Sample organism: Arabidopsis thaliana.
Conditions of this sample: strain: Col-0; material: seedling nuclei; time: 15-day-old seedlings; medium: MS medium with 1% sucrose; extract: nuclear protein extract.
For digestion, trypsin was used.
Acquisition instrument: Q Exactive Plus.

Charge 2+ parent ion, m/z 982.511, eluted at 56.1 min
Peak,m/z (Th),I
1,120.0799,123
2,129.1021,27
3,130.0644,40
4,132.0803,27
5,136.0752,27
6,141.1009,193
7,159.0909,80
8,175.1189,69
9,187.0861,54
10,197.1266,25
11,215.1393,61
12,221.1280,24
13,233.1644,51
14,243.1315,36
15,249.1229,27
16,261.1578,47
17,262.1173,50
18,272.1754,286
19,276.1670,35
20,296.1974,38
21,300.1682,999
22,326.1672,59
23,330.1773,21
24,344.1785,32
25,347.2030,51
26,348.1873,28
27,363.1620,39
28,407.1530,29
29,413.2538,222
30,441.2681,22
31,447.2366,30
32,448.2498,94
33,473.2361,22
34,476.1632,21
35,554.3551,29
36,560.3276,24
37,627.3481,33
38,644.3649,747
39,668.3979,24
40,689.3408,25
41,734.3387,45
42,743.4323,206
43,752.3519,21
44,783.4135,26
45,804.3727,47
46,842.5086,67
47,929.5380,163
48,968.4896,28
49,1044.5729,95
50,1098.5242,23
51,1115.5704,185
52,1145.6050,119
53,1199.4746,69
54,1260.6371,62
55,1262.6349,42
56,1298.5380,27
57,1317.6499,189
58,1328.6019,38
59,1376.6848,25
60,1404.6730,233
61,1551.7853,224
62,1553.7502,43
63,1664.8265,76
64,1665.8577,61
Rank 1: IWIFSGDTDSVVPVTATR
Certainty: near certain
Modifications: none
Formula: C89H138N22O28
Explained intensity: 74%
Cleavages seen: 15 of 17
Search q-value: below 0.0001
Measured neutral mass: 1963.007 Da
Assignments:
ion	m/z
imm(F)	120.0799
imm(W)	159.0909
y(1)	175.1189
VP internal	197.1266
IF-28 internal	233.1644
IF internal	261.1578
a(2)	272.1754
y(2)	276.1670
VVP internal	296.1974
b(2)	300.1682
y(3)-17	330.1773
y(3)	347.2030
FSGD internal	407.1530
b(3)	413.2538
WIF internal	447.2366
y(4)	448.2498
b(4)	560.3276
y(6)-17	627.3481
y(6)	644.3649
y(7)	743.4323
y(8)	842.5086
y(9)	929.5380
y(10)	1044.5729
y(11)	1145.6050
y(12)	1260.6371
y(13)	1317.6499
y(14)	1404.6730
y(15)	1551.7853
y(16)	1664.8265